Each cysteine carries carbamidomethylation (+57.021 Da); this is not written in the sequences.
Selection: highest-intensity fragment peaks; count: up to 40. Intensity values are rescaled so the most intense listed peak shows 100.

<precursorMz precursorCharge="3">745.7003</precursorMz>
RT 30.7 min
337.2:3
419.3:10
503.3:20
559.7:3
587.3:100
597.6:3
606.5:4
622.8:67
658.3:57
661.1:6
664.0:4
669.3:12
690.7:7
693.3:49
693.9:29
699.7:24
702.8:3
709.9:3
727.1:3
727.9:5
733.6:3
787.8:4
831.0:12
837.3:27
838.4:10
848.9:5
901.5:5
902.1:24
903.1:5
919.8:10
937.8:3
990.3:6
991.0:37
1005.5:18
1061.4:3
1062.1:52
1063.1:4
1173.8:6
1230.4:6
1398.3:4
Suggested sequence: [+42.0106]-STEAETTSAAAPAPAPAPASAPAR, fairly high
Molecular formula: C94H151N27O36; Error: -1.1 ppm; Intensity explained: 77%; Precursor neutral mass: 2234.079 Da; Order not shown by the fragments: S1-T6, T7-S8, P12-A13, P14-A15, P16-A17, P18-R24
Identified fragments: y7+ 669.3; y9+ 837.3; y9++ 419.3; y11+ 1005.5; y11++ 503.3; y13++ 587.3; y14++ 622.8; y15++ 658.3; y16++ 693.9; y18++ 787.8; b6+ 661.1; b10+ 991.0; b11+ 1062.1; b13+ 1230.4; b15++ 699.7; b15-H2O++ 690.7; b21-H2O++ 937.8; b9-H2O+ or b20-H2O++ 902.1; b11+ isotope 1063.1

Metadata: Sample: Oryza sativa. Conditions of this sample: material: undifferentiated cultured cells; extract: tryptic digest; fraction: SCX flow-through. The proteins had been digested by trypsin. Spectra were recorded on LTQ Orbitrap using CID fragmentation. MS2 resolution: low (0.5 m/z tolerance).